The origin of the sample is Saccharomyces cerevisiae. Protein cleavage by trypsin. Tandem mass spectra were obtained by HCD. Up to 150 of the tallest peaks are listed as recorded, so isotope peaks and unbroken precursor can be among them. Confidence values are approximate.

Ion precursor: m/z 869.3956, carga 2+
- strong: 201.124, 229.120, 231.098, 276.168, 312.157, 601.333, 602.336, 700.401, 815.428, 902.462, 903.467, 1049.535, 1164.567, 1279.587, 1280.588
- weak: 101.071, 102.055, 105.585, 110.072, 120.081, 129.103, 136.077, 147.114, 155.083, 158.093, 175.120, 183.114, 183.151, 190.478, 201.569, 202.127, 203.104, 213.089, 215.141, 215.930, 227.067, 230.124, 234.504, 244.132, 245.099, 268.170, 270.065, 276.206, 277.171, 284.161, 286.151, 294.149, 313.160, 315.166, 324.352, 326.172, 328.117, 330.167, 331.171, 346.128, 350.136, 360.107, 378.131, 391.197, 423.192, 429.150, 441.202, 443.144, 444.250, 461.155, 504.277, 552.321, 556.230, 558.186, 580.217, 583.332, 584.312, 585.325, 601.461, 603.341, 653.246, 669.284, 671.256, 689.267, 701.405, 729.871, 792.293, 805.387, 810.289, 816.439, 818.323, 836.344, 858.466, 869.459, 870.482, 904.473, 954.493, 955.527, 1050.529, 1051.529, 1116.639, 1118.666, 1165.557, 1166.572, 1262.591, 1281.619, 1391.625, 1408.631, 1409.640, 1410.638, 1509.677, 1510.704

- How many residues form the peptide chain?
  Residue count: 15.

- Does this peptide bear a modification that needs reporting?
  No.

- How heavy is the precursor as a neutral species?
  It comes to 1736.777 Da, via (m/z − 1.00728) × 2.

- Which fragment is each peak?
  y1 +R 175.120, y2 +T 276.168, y3 +D 391.197, y4 +L 504.277, y5 +P 601.333, y6 +V 700.401, y7 +D 815.428, y8 +S 902.462, y9 +F 1049.535, y10 +D 1164.567, y11 +D 1279.587, y12 +E 1408.631, y13 +T 1509.677, b2 +DL 229.120, b3 +T 330.167, b6 +EDD 689.267, y1-NH3 158.093, y5-NH3 584.312, b3-H2O 312.157, b4-H2O 441.202, b5-H2O 556.230, b6-H2O 671.256, b7-H2O 818.323, a2 201.124, internal TE-CO 203.104, internal TE-H2O 213.089, internal LT 215.141, internal TE 231.098, internal PLD 326.172, internal TED-H2O 328.117, internal TED 346.128, internal DFS 350.136, internal EDD 360.107, internal DDF 378.131, internal TEDD 461.155, E immonium 102.055, F immonium 120.081, a2 M+1 202.127, b2 M+1 230.124, y2 M+1 277.171, b3-H2O M+1 313.160, b3 M+1 331.171, y5 M+1 602.336, y5 M+2 603.341, y6 M+1 701.405, y8 M+1 903.467, y8 M+2 904.473, y9 M+1 1050.529, y9 M+2 1051.529, y11 M+1 1280.588, y12 M+1 1409.640, y12 M+2 1410.638

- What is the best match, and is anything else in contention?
  DLTEDDFSDVPLDTR (prob. 99%)

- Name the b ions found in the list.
  b2, b3 and b6.

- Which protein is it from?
  Small ribosomal subunit protein mS35 (RSM24, Q03976), residues 264 to 278.